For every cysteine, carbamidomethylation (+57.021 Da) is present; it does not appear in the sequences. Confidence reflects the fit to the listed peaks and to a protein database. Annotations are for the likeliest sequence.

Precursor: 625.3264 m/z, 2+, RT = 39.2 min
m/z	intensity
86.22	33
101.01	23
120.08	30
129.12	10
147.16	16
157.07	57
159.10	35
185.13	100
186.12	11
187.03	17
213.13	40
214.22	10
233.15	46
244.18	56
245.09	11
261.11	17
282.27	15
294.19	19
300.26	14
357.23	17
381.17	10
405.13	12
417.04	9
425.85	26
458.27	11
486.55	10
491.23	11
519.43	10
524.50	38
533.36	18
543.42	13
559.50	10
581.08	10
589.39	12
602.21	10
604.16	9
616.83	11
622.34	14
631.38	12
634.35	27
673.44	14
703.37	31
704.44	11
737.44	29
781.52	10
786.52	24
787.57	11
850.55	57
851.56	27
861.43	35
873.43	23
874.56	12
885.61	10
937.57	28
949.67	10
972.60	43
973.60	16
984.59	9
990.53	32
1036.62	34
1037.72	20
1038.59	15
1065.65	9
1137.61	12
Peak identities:
mz,ion
147.16,y1 +K
294.19,y2 +M(+15.99)
622.34,y5 +SLQ
737.44,y6 +D
850.55,y7 +L
425.85,y7 2+
937.57,y8 +S
1065.65,y9 +Q
533.36,y9 2+
185.13,b2 +AL
129.12,y1-H2O
157.07,a2
86.22,L/I immonium
851.56,y7 isotope
Candidate: ALQSLDSLQM(+15.99)K
ID confidence: 0.99
Alternative assignments: none close
Modifications: oxidation on M10
Elemental formula: C52H92N14O19S
Precursor error: -0.1 ppm
Intensity explained: 32%
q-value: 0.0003
Source protein: Uncharacterized protein (TGME49_234270, S8GEH3)
Location: 1054-1064
Protein's organism: Toxoplasma gondii
Measured neutral mass: 1248.638 Da
Order not fixed by the main ion series: A1-L2, S7-Q9

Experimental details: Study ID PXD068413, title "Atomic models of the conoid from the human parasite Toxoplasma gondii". The sample was taken from Toxoplasma gondii. Digest: trypsin. The peptides were measured on Orbitrap Eclipse. MS2 resolution: low (0.5 m/z tolerance).